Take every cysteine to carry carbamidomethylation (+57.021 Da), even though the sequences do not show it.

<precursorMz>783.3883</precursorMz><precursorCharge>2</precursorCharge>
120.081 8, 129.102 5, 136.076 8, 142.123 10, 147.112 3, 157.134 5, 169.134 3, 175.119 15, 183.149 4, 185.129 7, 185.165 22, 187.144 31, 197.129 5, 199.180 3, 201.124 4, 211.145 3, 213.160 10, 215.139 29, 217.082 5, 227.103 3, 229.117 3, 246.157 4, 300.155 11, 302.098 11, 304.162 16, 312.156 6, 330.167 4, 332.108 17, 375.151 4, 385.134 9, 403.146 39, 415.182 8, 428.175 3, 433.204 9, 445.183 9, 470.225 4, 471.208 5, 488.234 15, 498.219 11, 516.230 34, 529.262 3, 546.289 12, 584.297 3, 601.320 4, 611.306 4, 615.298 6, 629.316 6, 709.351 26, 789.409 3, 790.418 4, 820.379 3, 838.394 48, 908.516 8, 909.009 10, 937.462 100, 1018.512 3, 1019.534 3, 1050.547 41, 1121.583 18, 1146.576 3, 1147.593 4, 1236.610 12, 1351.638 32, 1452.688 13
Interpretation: ITDDAIVEYLEER, very high
Mods: none
Intensity explained: 83%
Bond coverage: 12 of 12
From protein: Adenylate kinase family protein (GL50803_007009, A8BNB8)
Protein's organism: Giardia intestinalis
Residues whose order the peaks leave open: none
Fragment assignments: imm(Y) (136.076); internal-AI-CO (157.134); y1 (175.119); internal-AI (185.129); internal-IV-CO (185.165); a2 (187.144); b2-H2O (197.129); internal-VE-CO (201.124); internal-IV (213.160); b2 (215.139); internal-TD (217.082); internal-VE (229.117); internal-DAI (300.155); internal-DDA (302.098); y2 (304.162); b3-H2O (312.156); b3 (330.167); internal-TDD (332.108); internal-TDDA (403.146); internal-DDAI (415.182); y3 (433.204); a5 (488.234); b5-H2O (498.219); b5 (516.230); y4-NH3 (529.262); y4 (546.289); a6 (601.320); b6-H2O (611.306); b6 (629.316); y5 (709.351); y6-H2O (820.379); y6 (838.394); y7 (937.462); y8 (1050.547); y9 (1121.583); y10 (1236.610); y11 (1351.638); y12 (1452.688)

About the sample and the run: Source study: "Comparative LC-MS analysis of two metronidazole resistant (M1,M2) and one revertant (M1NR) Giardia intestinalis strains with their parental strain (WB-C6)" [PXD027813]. The sample was obtained from Giardia lamblia ATCC 50803. Proteomic comparison of two UV-mutagenesis-derived, in vitro selected metronidazole-resistant Giardia intestinalis lines (M1, M2) and a spontaneous sensitive revertant (M1NR) with their parental line WB-C6, to find changes underlying metronidazole resistance. Four replicates per line were grown without metronidazole; M1 was also grown with 20 µM metronidazole. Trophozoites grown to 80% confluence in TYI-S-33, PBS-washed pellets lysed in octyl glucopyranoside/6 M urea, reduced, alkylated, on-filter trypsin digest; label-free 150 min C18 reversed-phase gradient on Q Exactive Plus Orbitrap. The sample: material: trophozoite cells; medium: TYI-S-33; strain: WB-C6; genotype: parental, metronidazole sensitive. Proteolysis: trypsin. MS2 spectra: HCD, acquired on Q Exactive Plus.